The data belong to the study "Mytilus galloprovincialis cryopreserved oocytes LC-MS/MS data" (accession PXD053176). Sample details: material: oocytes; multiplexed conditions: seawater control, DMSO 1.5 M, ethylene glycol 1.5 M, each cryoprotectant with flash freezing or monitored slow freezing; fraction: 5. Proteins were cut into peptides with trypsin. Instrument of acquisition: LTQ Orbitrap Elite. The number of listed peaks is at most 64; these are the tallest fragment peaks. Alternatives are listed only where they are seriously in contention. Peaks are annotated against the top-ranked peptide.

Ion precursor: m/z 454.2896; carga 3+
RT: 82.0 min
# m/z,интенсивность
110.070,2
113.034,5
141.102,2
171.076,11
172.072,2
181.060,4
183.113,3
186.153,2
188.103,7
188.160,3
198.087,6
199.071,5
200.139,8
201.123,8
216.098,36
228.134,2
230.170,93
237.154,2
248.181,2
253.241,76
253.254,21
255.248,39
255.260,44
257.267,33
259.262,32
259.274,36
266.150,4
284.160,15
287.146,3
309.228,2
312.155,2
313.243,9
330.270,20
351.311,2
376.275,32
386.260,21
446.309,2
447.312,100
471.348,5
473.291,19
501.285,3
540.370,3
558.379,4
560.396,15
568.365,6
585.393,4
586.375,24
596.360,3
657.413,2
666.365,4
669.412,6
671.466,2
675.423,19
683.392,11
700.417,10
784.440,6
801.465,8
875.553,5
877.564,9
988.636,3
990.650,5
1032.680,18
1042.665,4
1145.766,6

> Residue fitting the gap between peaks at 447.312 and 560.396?
The interval measures 113.084 and matches leucine or isoleucine (L/I), residue mass 113.084.

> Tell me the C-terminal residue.
Lysine, written K.

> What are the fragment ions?
  376.275 y1 +K(+229.16)
  447.312 y2 +A
  560.396 y3 +I
  675.423 y4 +D
  1032.680 y5 +K(+229.16)
  1145.766 y6 +L
  216.098 b2 +TN
  801.465 b5 +LK(+229.16)D
  657.413 y4-H2O
  198.087 b2-H2O
  199.071 b2-NH3
  312.155 b3-NH3
  669.412 b4-NH3
  784.440 b5-NH3
  188.103 a2
  585.393 int. NLK(+229.16)
  586.375 int. LK(+229.16)D
  700.417 int. NLK(+229.16)D
  230.170 cleaved tag

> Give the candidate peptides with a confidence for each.
TNLK(+229.16)DIAK(+229.16)
Confidence: 0.99

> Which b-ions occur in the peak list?
b2 and b5.

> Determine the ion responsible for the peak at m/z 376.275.
m/z 376.275 corresponds to y1, i.e. the last residue (K), charge 1+.

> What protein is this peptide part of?
Aldehyde dehydrogenase domain-containing protein (MGAL_10B070901, A0A8B6EUV2), residues 106 to 113.